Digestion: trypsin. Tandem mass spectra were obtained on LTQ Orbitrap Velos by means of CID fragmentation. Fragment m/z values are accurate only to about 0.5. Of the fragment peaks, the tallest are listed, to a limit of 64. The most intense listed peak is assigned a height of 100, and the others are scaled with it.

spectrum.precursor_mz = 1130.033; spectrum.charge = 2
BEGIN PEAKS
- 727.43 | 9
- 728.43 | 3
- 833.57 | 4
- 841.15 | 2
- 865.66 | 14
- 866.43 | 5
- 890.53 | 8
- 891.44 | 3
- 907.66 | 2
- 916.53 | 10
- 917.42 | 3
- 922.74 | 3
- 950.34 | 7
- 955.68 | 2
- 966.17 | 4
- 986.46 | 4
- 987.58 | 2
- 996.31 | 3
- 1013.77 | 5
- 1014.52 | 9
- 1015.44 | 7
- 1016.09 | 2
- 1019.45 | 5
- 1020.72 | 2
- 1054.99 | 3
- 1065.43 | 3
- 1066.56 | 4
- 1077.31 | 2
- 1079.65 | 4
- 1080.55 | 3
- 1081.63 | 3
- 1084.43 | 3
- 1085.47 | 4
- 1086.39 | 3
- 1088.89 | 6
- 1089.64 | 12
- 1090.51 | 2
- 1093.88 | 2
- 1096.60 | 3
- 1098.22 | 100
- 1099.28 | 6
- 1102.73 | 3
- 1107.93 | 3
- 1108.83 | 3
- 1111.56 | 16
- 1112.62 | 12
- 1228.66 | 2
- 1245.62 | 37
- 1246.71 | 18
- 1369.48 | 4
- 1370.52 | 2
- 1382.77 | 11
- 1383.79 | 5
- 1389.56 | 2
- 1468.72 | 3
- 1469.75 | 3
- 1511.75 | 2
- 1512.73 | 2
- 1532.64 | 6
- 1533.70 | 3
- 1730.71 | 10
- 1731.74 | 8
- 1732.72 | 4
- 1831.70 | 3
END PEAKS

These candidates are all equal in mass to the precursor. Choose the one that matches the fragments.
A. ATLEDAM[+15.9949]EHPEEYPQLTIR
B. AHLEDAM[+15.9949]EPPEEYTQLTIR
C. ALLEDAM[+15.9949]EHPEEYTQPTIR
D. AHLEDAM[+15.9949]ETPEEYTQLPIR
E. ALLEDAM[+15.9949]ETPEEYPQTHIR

A: ATLEDAM[+15.9949]EHPEEYPQLTIR.

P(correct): 0.99
Annotated peaks:
- y6, 727.43
- y6 13C, 728.43
- y14++, 865.66
- y7, 890.53
- y7 13C, 891.44
- b9, 1014.52
- b9 13C, 1015.44
- y8, 1019.45
- b10, 1111.56
- b10 13C, 1112.62
- y10-NH3, 1228.66
- y10, 1245.62
- y10 13C, 1246.71
- b12, 1369.48
- b12 13C, 1370.52
- y11, 1382.77
- y11 13C, 1383.79
- y12, 1511.75
- y12 13C, 1512.73
- b13, 1532.64
- b13 13C, 1533.70